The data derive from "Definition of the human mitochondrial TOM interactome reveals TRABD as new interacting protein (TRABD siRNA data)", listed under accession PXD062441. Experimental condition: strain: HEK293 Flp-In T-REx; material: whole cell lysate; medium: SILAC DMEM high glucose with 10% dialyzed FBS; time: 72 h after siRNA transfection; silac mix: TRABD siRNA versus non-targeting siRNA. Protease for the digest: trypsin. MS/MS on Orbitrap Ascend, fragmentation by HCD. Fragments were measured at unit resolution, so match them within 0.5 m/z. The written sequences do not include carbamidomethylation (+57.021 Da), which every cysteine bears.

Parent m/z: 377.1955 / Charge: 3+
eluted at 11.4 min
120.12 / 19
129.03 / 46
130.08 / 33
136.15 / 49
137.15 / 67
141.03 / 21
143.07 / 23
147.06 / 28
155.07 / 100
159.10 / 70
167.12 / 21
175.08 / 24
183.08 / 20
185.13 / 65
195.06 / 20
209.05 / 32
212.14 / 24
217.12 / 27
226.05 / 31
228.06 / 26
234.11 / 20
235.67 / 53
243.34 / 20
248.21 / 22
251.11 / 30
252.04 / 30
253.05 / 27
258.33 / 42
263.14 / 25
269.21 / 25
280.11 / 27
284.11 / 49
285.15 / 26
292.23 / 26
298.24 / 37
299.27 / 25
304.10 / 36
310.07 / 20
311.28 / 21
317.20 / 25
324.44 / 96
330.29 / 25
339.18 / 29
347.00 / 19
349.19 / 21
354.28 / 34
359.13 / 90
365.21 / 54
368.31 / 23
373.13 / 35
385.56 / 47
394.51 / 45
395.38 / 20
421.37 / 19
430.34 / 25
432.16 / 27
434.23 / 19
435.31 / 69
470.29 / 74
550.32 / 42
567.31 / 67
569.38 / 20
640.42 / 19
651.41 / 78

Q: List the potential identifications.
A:
1) QAAAHTDHLR(+10.01) - 99%

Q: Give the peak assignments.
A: 185.13 [y1], 298.24 [y2], 435.31 [y3], 550.32 [y4], 651.41 [y5], 430.34 [y7 2+], 167.12 [y1-H2O], 183.08 [b2-NH3], 339.18 [b7-H2O 2+]

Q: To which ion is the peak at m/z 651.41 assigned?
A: The signal at m/z 651.41 is annotated y5: the last 5 residues (TDHLR), charge 1+.

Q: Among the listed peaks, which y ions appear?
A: y1, y2, y3, y4, y5 and y7.